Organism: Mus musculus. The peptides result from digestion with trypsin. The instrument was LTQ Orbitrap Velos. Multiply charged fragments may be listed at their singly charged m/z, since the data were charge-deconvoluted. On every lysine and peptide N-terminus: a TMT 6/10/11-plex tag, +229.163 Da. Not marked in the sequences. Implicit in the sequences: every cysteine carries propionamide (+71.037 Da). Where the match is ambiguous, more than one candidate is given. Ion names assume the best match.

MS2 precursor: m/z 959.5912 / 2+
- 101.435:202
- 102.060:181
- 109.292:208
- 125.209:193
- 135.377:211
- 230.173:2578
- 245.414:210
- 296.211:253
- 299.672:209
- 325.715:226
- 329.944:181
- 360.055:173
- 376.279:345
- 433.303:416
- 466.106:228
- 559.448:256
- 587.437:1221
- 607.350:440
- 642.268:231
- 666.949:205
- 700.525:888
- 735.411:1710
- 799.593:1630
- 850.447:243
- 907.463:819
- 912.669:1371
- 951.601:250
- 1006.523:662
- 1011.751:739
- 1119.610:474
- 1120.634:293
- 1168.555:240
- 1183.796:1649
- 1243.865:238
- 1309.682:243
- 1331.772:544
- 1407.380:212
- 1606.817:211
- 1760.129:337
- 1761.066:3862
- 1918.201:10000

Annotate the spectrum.
ion	m/z
y1 +K	376.279
y2 +G	433.303
y3 +C	607.350
y5 +GA	735.411
y6 +D	850.447
y7 +G	907.463
y8 +V	1006.523
y9 +I	1119.610
y11 +LV	1331.772
b1 +K	587.437
b2 +L	700.525
b3 +V	799.593
b4 +I	912.669
b5 +V	1011.751
b7 +GD	1183.796
a1	559.448
precursor	1918.201
tag ion	230.173

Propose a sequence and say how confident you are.
KLVIVGDGACGK [0.99]

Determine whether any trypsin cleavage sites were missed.
Missed after K1; count 1.

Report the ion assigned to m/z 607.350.
The peak at m/z 607.350 is y3: the last 3 residues (CGK), charge 1+.